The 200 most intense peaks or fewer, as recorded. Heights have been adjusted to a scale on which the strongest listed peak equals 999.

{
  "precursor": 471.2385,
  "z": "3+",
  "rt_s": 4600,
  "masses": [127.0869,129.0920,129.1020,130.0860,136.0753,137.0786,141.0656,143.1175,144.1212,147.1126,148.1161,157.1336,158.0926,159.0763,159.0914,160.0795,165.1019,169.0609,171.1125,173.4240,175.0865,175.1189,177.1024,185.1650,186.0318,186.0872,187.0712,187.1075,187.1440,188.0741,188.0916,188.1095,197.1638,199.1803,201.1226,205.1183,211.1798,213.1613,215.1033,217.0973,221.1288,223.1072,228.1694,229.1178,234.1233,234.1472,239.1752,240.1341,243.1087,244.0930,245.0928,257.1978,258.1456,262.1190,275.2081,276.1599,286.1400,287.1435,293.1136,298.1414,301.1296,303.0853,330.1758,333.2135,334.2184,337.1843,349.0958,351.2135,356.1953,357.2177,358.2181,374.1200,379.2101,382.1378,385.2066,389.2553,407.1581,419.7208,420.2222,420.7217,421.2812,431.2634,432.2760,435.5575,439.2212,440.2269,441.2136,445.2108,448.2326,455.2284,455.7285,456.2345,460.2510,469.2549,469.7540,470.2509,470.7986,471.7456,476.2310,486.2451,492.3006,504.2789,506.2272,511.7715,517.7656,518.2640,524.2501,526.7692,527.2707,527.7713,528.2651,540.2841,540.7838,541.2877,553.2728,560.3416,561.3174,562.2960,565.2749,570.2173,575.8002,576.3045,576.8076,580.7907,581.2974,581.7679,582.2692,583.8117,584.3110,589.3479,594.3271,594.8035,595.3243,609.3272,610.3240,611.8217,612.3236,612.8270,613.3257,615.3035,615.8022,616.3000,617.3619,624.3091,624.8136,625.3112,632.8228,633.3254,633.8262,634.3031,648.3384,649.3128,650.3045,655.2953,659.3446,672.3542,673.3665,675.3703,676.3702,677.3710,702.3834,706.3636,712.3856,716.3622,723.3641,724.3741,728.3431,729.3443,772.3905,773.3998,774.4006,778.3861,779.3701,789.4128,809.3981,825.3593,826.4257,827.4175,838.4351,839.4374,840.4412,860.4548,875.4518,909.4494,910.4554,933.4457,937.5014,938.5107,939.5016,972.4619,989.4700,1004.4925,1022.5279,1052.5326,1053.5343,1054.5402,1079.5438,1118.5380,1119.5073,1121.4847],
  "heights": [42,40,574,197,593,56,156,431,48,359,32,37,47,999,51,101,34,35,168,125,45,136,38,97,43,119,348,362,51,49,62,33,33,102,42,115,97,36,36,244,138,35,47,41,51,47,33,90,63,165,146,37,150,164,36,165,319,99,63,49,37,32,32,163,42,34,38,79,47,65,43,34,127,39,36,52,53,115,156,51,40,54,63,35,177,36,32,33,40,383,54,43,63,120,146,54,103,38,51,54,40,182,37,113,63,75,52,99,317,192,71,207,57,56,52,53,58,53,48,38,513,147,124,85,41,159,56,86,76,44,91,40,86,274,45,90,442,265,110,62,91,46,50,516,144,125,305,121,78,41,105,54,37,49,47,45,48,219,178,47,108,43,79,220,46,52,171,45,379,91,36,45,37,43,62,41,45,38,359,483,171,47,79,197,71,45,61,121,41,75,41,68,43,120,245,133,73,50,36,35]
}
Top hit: FNAGLHYGIYEK
Reliability: high, 99%
Modified residues: none; Monoisotopic mass: 1410.6932 Da; Mass error: +0.3 ppm; Explained intensity: 32%; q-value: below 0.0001; Species: [Clostridium] asparagiforme; Observed mass: 1410.694 Da; Residues whose order the peaks leave open: G8-I9
Peak identities:
* 136.0753 = imm Y
* 129.1020 = y1-H2O
* 624.3091 = y11-NH3 2+
* 575.8002 = y10 2+
* 455.2284 = y7 2+
* 772.3905 = y6
* 147.1126 = y1
* 632.8228 = y11 2+
* 609.3272 = y5
* 540.2841 = y9 2+
* 130.0860 = y1-NH3
* 909.4494 = y7
* 439.2212 = y3
* 276.1599 = y2
* 262.1190 = b2
* 258.1456 = y2-H2O
* 576.3045 = y10 2+ isotope
* 245.0928 = b2-NH3
* 624.8136 = y11-NH3 2+ isotope
* 379.2101 = internal AGLH
* 625.3112 = y11-NH3 2+ 2nd isotope
* 576.8076 = y10 2+ 2nd isotope
* 633.3254 = y11 2+ isotope
* 511.7715 = y8 2+
* 773.3998 = y6 isotope
* 633.8262 = y11 2+ 2nd isotope
* 910.4554 = y7 isotope
* 243.1087 = internal NAG
* 540.7838 = y9 2+ isotope
* 541.2877 = y9 2+ 2nd isotope
* 137.0786 = imm Y isotope
* 455.7285 = y7 2+ isotope
* 234.1233 = a2
* 1118.5380 = b10-H2O
* 356.1953 = internal NAGL
* 1022.5279 = y8
* 456.2345 = y7 2+ 2nd isotope
* 440.2269 = y3 isotope
* 774.4006 = y6 2nd isotope
* 148.1161 = y1 isotope

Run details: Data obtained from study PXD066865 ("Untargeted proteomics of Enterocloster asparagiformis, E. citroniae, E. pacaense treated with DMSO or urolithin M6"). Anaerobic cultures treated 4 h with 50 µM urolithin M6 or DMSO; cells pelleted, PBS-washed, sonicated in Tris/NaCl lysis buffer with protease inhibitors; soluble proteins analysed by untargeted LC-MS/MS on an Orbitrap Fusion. Experimental condition: material: cell lysate; treatment: vehicle (DMSO); time: 4 h. Proteolysis: trypsin. Mass spectrometer: Orbitrap Fusion.